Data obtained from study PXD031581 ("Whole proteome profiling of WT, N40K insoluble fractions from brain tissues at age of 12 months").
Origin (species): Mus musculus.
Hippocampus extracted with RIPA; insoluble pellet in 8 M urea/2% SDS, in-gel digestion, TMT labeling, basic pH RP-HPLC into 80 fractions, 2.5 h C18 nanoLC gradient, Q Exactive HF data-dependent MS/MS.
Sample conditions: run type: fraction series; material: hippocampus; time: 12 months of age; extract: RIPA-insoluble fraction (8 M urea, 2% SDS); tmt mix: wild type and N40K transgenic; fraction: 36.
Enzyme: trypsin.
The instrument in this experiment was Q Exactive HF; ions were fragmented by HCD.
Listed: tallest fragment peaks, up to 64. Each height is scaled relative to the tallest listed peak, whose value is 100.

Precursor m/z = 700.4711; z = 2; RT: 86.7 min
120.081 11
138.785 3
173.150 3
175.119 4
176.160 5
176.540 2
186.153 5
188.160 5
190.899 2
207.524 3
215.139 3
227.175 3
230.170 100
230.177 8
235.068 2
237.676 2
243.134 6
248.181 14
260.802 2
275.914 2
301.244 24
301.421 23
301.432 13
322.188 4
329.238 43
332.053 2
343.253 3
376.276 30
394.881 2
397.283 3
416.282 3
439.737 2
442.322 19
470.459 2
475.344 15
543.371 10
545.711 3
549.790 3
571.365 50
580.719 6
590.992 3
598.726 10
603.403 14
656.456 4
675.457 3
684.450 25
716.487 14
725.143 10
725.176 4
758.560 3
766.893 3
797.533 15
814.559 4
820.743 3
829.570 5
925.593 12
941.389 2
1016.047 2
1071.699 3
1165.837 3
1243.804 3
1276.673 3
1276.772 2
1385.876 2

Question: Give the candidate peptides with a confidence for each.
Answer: [+229.1629]-VLEILQVK[+229.1629], 99%

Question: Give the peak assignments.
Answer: LE-CO internal = 215.139, IL internal = 227.175, intact tag = 230.170, LE internal = 243.134, a1 = 301.244, b1 = 329.238, y1 = 376.276, b2 = 442.322, y2 = 475.344, a3 = 543.371, b3 = 571.365, y3 = 603.403, a4 = 656.456, b4 = 684.450, y4 = 716.487, b5 = 797.533, y5 = 829.570, b6 = 925.593, y7 = 1071.699